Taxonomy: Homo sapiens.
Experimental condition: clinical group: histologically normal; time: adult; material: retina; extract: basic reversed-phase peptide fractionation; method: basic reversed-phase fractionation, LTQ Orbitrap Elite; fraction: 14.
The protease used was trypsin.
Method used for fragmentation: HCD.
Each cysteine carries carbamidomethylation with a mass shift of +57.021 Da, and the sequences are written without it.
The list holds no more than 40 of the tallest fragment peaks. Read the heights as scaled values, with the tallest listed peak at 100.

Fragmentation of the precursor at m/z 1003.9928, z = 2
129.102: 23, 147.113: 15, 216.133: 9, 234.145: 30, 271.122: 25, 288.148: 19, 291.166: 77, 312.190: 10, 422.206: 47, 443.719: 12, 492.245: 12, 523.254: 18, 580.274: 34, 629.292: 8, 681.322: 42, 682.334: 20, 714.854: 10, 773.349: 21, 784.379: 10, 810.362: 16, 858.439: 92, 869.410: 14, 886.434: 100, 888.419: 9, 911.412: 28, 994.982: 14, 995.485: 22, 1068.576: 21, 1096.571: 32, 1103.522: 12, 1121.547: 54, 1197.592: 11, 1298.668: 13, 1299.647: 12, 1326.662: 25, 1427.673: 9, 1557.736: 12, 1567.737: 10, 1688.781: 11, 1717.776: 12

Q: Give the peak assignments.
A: 147.113 (y1 +K), 234.145 (y2 +S), 291.166 (y3 +G), 422.206 (y4 +M), 523.254 (y5 +T), 580.274 (y6 +G), 681.322 (y7 +T), 810.362 (y8 +E), 911.412 (y9 +T), 1121.547 (y11 +PI), 288.148 (b2 +MR), 629.292 (b5 +HGF), 773.349 (b7 +SG), 886.434 (b8 +I), 492.245 (b9^2 +P), 1096.571 (b10 +I), 1326.662 (b12 +TE), 129.102 (y1-H2O), 216.133 (y2-H2O), 271.122 (b2-NH3), 869.410 (b8-NH3), 784.379 (b15-H2O^2), 858.439 (a8), 1068.576 (a10), 1298.668 (a12), 994.982 (precursor-H2O^2), 995.485 (precursor-NH3^2), 312.190 (int. PIT)

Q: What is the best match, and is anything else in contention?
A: MRHGFSGIPITETGTMGSK - 99%

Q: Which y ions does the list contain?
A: y1, y2, y3, y4, y5, y6, y7, y8, y9 and y11.